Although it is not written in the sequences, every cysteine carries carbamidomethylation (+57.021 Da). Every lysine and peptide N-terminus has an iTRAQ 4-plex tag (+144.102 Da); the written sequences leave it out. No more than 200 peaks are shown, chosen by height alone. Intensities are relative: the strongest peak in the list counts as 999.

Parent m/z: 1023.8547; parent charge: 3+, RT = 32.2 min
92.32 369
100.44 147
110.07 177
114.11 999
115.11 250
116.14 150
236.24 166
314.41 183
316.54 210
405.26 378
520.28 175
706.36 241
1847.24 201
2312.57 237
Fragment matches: y2 +NK = 405.26, b3 +DLF = 520.28, b5 +EG = 706.36, imm H = 110.07, reporter = 114.11, reporter = 115.11
Proposed peptide: DLFEGLLVSDLDGHPAPGVAESWDNK (60%); alternatively other (40%)
Measured neutral mass: 3068.542 Da

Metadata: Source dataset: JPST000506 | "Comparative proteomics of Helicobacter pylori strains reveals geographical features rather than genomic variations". Experimental condition: organism: Helicobacter pylori. Proteins were cut into peptides with trypsin.